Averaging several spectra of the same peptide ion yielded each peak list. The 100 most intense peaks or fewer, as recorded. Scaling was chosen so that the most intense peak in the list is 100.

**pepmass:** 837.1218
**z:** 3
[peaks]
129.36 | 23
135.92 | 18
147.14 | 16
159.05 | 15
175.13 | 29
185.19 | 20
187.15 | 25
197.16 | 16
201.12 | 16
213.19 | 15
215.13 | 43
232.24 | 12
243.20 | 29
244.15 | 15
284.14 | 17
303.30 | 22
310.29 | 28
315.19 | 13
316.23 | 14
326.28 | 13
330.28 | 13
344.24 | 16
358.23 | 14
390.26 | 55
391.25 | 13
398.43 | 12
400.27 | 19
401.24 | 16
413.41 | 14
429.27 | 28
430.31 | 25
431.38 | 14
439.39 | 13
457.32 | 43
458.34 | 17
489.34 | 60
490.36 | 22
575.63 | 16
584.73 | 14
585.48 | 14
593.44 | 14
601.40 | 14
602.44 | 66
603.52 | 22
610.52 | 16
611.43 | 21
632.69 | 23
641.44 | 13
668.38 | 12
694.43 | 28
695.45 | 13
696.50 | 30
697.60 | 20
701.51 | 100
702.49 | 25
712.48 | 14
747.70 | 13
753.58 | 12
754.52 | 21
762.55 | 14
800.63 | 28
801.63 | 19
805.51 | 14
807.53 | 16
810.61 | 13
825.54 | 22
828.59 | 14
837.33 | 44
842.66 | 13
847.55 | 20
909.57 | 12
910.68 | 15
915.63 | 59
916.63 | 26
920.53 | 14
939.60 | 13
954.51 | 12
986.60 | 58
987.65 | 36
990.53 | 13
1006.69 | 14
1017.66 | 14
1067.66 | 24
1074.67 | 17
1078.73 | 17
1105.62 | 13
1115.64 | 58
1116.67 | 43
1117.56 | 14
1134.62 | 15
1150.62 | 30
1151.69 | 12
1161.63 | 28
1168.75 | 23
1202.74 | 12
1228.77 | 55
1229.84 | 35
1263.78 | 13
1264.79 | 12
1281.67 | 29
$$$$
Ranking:
* LTLEPAAGGEQTILEADVVLVSAGR - 99%
Modified residues: none | Share of listed intensity explained: 53% | Bonds covered: 17 of 24 | Order not fixed by the main ion series: L1-T2, L3-E4, P5-A7, G8-E10, T12-I13
Fragment matches: 175.13 = y(1); 232.24 = y(2); 303.30 = y(3); 390.26 = y(4); 489.34 = y(5); 602.44 = y(6); 701.51 = y(7); 800.63 = y(8); 915.63 = y(9); 986.60 = y(10); 1115.64 = y(11); 1228.77 = y(12); 215.13 = b(2); 457.32 = b(4); 696.50 = b(7); 939.60 = b(10); 1067.66 = b(11); 1281.67 = b(13); 641.44 = b(13)(2+); 762.55 = b(15)(2+); 954.51 = b(19)(2+); 197.16 = b(2)-H2O; 310.29 = b(3)-H2O; 1150.62 = b(12)-H2O; 187.15 = a(2); 753.58 = b(15)-H2O(2+) or b(8); 391.25 = y(4) iso1; 458.34 = b(4) iso1; 490.36 = y(5) iso1; 603.52 = y(6) iso1; 702.49 = y(7) iso1; 801.63 = y(8) iso1; 916.63 = y(9) iso1; 987.65 = y(10) iso1; 1116.67 = y(11) iso1; 1151.69 = b(12)-H2O iso1; 1229.84 = y(12) iso1

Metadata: Origin (species): Zea mays. The peptide ions were fragmented by HCD. Fragments were measured at unit resolution, so match them within 0.5 m/z.